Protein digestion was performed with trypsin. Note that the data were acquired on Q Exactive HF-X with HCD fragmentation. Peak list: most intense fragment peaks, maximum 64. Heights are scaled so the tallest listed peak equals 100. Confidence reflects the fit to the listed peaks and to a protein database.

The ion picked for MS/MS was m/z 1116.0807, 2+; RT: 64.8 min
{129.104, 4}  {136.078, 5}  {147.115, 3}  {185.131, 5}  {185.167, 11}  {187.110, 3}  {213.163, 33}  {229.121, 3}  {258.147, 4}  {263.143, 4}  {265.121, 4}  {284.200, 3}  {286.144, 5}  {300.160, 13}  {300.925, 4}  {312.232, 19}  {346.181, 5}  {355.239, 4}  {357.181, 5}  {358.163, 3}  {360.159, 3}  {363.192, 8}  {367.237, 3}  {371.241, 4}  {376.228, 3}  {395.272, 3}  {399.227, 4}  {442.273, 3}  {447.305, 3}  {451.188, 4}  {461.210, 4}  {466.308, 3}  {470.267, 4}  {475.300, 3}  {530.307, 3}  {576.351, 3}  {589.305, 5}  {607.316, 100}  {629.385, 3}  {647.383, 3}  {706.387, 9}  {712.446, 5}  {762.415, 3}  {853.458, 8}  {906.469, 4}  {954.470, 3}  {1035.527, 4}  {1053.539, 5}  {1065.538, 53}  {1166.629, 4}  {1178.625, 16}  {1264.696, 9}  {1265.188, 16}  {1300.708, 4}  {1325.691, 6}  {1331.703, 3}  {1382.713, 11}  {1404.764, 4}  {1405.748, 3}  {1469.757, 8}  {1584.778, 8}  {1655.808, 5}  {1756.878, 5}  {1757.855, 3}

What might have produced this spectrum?
* VLVYTADSGFLPDFVPFSEK: confident

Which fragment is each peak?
{"y1-H2O": 129.104, "immonium Y": 136.078, "y1": 147.115, "a2": 185.167, "b2": 213.163, "y2-H2O": 258.147, "int VY": 263.143, "int YT": 265.121, "b3": 312.232, "int PDF": 360.159, "y3": 363.192, "int LVY": 376.228, "a4": 447.305, "int YTAD": 451.188, "int PFSE": 461.210, "b4": 475.300, "b5": 576.351, "y5-H2O": 589.305, "y5": 607.316, "b6": 647.383, "y6": 706.387, "b7": 762.415, "y7": 853.458, "b9": 906.469, "b10-H2O": 1035.527, "b10": 1053.539, "y9": 1065.538, "b11": 1166.629, "y10": 1178.625, "y11": 1325.691, "y12": 1382.713, "y13": 1469.757, "y14": 1584.778, "y15": 1655.808, "y16": 1756.878}